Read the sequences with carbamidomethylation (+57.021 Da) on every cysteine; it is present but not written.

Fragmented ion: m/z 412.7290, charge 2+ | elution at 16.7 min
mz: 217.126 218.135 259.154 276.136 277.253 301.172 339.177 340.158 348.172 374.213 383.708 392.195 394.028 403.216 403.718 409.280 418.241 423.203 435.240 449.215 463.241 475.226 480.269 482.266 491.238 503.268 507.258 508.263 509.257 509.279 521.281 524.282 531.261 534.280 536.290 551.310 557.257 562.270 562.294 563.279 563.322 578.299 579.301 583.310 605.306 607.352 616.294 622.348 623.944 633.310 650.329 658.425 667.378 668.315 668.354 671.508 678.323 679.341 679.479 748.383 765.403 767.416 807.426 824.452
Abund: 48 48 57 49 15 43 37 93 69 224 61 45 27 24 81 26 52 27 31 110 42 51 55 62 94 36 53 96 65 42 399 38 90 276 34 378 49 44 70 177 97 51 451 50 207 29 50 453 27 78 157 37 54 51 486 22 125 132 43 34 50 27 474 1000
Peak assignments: 374.213 = y4 | 521.281 = y5 | 668.354 = y6 | 508.263 = b4 | 579.301 = b5 | 650.329 = b6 | 491.238 = b4-NH3 | 562.270 = b5-NH3 | 633.310 = b6-NH3 | 480.269 = a4 | 551.310 = a5 | 403.718 = prec-H2O++ | 824.452 = prec | 423.203 = internal FFGA
Hits:
* RFFGAAR (99%)
Mods: none
Formula: C38H57N13O8
Precursor error: -2.3 ppm
Explained intensity: 48%
Cleavages seen: 6 of 6
From protein: Transcription termination factor Rho (rho, A0A1M5IP70)
Measured neutral mass: 823.443 Da
Order not shown by the fragments: none

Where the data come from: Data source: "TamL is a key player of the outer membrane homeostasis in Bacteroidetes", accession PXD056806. The sample derives from Flavobacterium johnsoniae. Conditions of this sample: medium: CYE medium. enzyme=trypsin. Analysis was carried out on timsTOF Pro.